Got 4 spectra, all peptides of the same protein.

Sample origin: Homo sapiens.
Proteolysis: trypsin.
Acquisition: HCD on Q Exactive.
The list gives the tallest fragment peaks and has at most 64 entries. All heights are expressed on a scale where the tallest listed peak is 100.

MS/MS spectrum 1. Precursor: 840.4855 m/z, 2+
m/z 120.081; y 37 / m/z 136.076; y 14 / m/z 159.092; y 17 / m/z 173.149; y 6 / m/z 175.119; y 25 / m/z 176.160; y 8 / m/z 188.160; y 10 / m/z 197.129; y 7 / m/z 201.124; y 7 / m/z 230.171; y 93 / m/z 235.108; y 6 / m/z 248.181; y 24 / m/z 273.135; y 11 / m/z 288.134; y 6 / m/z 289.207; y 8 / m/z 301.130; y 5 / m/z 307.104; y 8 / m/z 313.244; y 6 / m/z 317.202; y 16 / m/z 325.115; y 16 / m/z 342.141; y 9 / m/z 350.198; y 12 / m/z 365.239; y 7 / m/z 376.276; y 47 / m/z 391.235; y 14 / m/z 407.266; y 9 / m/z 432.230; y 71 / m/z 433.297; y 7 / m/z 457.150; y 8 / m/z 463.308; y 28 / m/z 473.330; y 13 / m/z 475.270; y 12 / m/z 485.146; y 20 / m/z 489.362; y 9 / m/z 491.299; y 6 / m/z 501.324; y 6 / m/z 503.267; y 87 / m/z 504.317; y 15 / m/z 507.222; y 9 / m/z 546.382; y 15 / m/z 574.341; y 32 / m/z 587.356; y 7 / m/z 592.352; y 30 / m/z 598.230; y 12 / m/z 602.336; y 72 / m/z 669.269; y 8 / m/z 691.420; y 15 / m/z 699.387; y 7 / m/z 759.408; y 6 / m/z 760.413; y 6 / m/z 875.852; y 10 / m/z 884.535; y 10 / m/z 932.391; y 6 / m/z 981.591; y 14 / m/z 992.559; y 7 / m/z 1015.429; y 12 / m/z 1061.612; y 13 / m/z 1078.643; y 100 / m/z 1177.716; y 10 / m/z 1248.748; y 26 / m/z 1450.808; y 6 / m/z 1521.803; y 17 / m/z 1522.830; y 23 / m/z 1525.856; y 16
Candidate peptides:
1) (+229.16)-SDAVPPPVITWLR	99%
Peak assignments:
- 175.12: y1+
- 884.54: y7+
- 981.59: y8+
- 491.30: y8++
- 1078.64: y9+
- 1177.72: y10+
- 1248.75: y11+
- 317.20: b1+
- 432.23: b2+
- 503.27: b3+
- 602.34: b4+
- 699.39: b5+
- 992.56: b8+
- 1061.61: y9-NH3+
- 289.21: a1+
- 475.27: a3+
- 574.34: a4+
- 197.13: internal-VP
- 288.13: internal-TW
- 391.24: internal-VPPP
- 407.27: internal-PPVI
- 504.32: internal-PPPVI
- 159.09: Imm-W
- 230.17: intact tag

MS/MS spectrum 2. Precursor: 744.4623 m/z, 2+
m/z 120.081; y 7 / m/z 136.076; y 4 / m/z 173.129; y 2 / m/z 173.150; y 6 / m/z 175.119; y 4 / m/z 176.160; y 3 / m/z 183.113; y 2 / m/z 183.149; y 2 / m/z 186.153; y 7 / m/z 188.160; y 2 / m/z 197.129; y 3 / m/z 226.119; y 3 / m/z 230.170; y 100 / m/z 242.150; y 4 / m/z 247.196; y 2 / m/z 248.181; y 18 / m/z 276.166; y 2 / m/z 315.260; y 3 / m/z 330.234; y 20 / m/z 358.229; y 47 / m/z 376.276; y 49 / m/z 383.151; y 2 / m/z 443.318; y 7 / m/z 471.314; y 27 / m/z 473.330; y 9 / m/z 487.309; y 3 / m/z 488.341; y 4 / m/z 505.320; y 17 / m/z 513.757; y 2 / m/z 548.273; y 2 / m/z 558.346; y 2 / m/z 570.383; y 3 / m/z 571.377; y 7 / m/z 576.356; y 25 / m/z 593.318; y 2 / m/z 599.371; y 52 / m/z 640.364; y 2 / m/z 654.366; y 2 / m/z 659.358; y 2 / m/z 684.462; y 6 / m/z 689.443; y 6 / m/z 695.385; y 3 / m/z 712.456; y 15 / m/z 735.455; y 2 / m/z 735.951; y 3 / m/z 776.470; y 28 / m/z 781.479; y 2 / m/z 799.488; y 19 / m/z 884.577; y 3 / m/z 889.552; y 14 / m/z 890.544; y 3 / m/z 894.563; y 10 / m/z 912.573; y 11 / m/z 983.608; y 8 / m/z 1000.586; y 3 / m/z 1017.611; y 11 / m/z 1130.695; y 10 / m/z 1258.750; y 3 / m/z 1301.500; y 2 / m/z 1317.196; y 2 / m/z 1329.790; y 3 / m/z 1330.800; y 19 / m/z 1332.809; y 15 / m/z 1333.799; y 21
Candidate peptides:
1) (+229.16)-QLQISIAEK(+229.16)	99%
Peak assignments:
- 376.28: y1+
- 505.32: y2+
- 576.36: y3+
- 689.44: y4+
- 776.47: y5+
- 889.55: y6+
- 1017.61: y7+
- 1130.70: y8+
- 358.23: b1+
- 471.31: b2+
- 599.37: b3+
- 712.46: b4+
- 799.49: b5+
- 912.57: b6+
- 983.61: b7+
- 487.31: y2-H2O+
- 558.35: y3-H2O+
- 1000.59: y7-NH3+
- 781.48: b5-H2O+
- 894.56: b6-H2O+
- 330.23: a1+
- 443.32: a2+
- 571.38: a3+
- 684.46: a4+
- 884.58: a6+
- 735.46: prec-H2O++
- 735.95: prec-NH3++
- 242.15: internal-LQ
- 230.17: intact tag

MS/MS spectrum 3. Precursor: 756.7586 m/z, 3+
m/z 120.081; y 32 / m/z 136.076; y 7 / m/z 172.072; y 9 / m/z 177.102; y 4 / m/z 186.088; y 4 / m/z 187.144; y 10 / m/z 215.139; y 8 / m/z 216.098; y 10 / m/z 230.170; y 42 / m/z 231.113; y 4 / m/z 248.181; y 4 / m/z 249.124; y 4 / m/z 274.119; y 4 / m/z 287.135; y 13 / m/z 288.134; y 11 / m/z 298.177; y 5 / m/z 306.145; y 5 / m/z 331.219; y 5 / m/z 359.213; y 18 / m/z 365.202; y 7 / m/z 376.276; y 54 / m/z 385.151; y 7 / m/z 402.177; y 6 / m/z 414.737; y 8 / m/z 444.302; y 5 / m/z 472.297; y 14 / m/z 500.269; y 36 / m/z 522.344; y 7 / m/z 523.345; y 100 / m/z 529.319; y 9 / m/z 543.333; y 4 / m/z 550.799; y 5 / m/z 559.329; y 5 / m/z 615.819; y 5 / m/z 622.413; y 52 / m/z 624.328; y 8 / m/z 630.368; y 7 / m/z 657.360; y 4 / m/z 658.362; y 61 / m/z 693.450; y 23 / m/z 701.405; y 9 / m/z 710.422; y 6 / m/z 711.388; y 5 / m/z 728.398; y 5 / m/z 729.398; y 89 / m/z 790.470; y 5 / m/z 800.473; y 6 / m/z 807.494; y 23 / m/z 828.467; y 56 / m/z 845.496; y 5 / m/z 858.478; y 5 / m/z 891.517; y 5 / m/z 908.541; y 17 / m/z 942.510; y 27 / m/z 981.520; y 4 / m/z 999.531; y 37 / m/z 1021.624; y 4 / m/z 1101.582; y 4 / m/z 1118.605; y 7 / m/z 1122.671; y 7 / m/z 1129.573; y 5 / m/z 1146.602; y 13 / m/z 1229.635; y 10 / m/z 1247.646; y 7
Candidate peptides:
1) (+229.16)-EIGEAVNGFTLTNAVFK(+229.16)	99%
Peak assignments:
- 376.28: y1+
- 523.35: y2+
- 622.41: y3+
- 693.45: y4+
- 807.49: y5+
- 908.54: y6+
- 1021.62: y7+
- 1122.67: y8+
- 359.21: b1+
- 472.30: b2+
- 529.32: b3+
- 658.36: b4+
- 729.40: b5+
- 828.47: b6+
- 942.51: b7+
- 999.53: b8+
- 1146.60: b9+
- 1247.65: b10+
- 790.47: y5-NH3+
- 891.52: y6-NH3+
- 711.39: b5-H2O+
- 981.52: b8-H2O+
- 1129.57: b9-NH3+
- 1229.64: b10-H2O+
- 331.22: a1+
- 444.30: a2+
- 630.37: a4+
- 701.41: a5+
- 800.47: a6+
- 1118.61: a9+
- 172.07: internal-NG
- 186.09: internal-NA
- 187.14: internal-TL-CO
- 215.14: internal-TL
- 216.10: internal-TN
- 231.11: internal-FT-H2O
- 249.12: internal-FT
- 287.14: internal-TNA
- 288.13: internal-GFT-H2O
- 306.15: internal-GFT
- 120.08: Imm-F
- 230.17: intact tag

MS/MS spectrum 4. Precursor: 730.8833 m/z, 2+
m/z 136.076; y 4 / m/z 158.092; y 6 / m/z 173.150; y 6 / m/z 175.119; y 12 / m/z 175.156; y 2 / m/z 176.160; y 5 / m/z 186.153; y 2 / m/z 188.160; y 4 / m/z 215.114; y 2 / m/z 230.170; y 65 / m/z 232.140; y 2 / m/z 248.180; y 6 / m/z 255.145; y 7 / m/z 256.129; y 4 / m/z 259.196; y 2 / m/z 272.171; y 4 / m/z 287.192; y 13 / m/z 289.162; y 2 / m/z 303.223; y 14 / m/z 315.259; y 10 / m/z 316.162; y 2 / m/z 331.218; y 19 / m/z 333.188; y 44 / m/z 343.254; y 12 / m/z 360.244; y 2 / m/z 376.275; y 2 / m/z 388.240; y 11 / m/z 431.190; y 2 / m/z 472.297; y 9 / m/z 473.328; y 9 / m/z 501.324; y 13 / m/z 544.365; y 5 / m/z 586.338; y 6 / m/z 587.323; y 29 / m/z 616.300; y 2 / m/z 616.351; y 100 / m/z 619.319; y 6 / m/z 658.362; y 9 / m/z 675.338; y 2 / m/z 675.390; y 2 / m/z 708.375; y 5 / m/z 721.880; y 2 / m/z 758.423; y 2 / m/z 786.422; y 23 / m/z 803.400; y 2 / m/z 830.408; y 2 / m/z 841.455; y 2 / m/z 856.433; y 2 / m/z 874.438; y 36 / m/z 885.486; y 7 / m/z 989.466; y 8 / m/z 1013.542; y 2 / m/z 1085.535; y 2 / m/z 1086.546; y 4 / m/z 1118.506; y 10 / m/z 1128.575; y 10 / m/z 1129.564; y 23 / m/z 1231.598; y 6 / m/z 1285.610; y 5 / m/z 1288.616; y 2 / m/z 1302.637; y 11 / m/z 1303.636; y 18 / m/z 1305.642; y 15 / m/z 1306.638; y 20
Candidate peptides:
1) (+229.16)-IEDAQVQDTGR	99%
Peak assignments:
- 175.12: y1+
- 232.14: y2+
- 333.19: y3+
- 675.34: y6+
- 803.40: y7+
- 874.44: y8+
- 989.47: y9+
- 1118.51: y10+
- 343.25: b1+
- 472.30: b2+
- 587.32: b3+
- 658.36: b4+
- 786.42: b5+
- 885.49: b6+
- 1013.54: b7+
- 1128.58: b8+
- 158.09: y1-NH3+
- 215.11: y2-NH3+
- 316.16: y3-NH3+
- 431.19: y4-NH3+
- 856.43: y8-H2O+
- 315.26: a1+
- 758.42: a5+
- 721.88: prec-H2O++
- 230.17: intact tag

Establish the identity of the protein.
Hemicentin-1 (HMCN1, Q96RW7).